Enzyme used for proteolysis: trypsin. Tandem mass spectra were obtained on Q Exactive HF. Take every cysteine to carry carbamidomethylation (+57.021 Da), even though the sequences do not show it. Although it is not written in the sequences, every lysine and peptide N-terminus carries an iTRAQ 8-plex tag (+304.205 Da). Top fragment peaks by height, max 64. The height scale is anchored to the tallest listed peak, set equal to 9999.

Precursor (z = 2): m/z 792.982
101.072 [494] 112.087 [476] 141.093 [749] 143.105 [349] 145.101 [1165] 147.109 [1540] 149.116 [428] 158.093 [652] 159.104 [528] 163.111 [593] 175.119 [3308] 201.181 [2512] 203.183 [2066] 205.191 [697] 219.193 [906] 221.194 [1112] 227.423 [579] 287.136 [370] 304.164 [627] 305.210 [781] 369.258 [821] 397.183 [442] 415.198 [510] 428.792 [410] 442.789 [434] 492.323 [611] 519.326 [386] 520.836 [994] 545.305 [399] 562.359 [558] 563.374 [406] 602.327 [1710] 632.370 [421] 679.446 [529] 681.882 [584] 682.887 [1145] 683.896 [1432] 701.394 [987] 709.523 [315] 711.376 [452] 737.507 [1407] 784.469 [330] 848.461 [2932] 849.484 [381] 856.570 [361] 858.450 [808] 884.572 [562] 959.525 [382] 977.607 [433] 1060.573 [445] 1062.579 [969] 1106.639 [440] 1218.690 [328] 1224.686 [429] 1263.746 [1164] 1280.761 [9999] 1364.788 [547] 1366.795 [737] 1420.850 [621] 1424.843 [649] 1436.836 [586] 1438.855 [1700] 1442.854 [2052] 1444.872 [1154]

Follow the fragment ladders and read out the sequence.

The precursor's neutral mass is 1583.949 Da, given m/z 792.982 and charge 2+.

Here is the y series, read from the C-terminus and starting from water plus a proton (19.018):
y1 175.119: +156.101 = R
y2 304.164: +129.045 = E
y4 545.305: +241.141 = possibly L/I + Q
y5 602.327: +57.022 = G
y6 701.394: +99.067 = V
y7 848.461: +147.067 = F
The gap from the last y ion to the whole peptide (MH+) is 736.50, which corresponds to K(+304.21) with the terminal +304.21

b series from the N-terminal end, starting value H+ (1.007):
b1 737.507: +736.500 = K(+304.21) with the terminal +304.21
b2 884.572: +147.065 = F

Combined: KFVG[241.141]ER. These steps give only the mass of each gap.

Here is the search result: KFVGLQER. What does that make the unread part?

Gap 241.141 -> LQ (241.143)
Whole peptide: calculated 1583.961 Da, measured 1583.949.

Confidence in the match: secure
Explained peaks: 175.119 = y1, 848.461 = y7, 602.327 = y5, 737.507 = b1, 520.836 = b4++, 701.394 = y6, 158.093 = y1-NH3, 304.164 = y2, 884.572 = b2, 415.198 = y3-NH3, 101.072 = Imm-Q, 112.087 = Imm-R-NH3, 545.305 = y4, 287.136 = y2-NH3, 784.469 = precursor-NH3++, 709.523 = a1